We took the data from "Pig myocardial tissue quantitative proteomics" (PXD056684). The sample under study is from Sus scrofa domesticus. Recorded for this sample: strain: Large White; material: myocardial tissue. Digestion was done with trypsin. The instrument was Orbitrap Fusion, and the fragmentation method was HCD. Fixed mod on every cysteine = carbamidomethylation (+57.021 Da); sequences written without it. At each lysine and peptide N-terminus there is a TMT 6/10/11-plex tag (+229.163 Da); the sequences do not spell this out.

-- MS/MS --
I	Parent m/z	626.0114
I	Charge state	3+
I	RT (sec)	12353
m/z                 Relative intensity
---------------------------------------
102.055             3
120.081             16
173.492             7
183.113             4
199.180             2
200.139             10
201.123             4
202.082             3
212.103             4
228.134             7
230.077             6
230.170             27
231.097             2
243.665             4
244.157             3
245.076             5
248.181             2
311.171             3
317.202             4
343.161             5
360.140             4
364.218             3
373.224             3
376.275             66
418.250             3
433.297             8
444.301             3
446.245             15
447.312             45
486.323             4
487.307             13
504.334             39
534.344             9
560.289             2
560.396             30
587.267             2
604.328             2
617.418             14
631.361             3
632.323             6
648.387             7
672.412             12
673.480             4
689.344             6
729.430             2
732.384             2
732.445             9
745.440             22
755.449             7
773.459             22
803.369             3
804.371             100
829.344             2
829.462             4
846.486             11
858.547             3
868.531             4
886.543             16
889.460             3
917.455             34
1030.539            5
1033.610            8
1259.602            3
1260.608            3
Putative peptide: SEWGDLLNDLQK - secure
Explained intensity: 59%
Bonds covered: 11 of 11
Observed mass: 1875.012 Da
Peak assignments: 376.275 = y1; 504.334 = y2; 617.418 = y3; 732.445 = y4; 846.486 = y5; 317.202 = b1; 446.245 = b2; 632.323 = b3; 689.344 = b4; 804.371 = b5; 917.455 = b6; 1030.539 = b7; 1259.602 = b9; 486.323 = y2-H2O; 487.307 = y2-NH3; 244.157 = y2-NH3++; 829.462 = y5-NH3; 418.250 = a2; 604.328 = a3; 889.460 = a6; 200.139 = LN-CO internal; 202.082 = ND-CO internal; 228.134 = LN internal; 230.077 = ND internal; 343.161 = LND internal; 102.055 = imm. E; 230.170 = tag ion; 1260.608 = b9 M+1
Likely interfering peptide: LTLDTIFVPNTGK (3+), giving 433.297 = y2; 444.301 = b2; 534.344 = y3; 648.387 = y4; 672.412 = b4; 745.440 = y5; 773.459 = b5; 886.543 = b6; 1033.610 = b7